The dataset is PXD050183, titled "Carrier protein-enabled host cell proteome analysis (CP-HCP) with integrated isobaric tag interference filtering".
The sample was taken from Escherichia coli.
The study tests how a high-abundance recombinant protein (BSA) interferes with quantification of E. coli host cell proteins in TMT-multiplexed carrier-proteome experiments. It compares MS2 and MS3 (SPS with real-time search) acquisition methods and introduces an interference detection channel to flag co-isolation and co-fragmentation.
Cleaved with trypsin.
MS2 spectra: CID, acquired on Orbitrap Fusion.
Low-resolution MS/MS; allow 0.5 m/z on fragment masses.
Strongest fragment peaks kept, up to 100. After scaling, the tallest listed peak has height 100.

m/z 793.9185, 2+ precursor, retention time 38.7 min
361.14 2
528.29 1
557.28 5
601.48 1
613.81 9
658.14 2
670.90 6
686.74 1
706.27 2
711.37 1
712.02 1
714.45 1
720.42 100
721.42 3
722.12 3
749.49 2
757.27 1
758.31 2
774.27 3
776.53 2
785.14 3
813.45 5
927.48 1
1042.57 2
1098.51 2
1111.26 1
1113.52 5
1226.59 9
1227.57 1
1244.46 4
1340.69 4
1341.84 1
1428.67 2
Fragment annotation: {"y3 +NVE": 361.14, "y7": 774.27, "b5": 813.45, "b6 +N": 927.48, "b7 +D": 1042.57, "b8 +A": 1113.52, "b9 +L": 1226.59, "b9++": 613.81, "b10 +N": 1340.69, "parent-H2O++": 785.14, "b9 isotope": 1227.57, "b10 isotope": 1341.84}
Putative peptide: [TMT6plex]-QQDLVNDALNVE
Est. probability: 90%
Molecular formula: C64[13C]4H112N17[15N]O25 | Precursor error: +4.7 ppm | Matched intensity: 23% | Cleavages seen: 6 of 11 | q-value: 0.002 | Protein: 2-oxoglutarate dehydrogenase E1 component (sucA, P0AFG5) | Precursor neutral mass: 1585.822 Da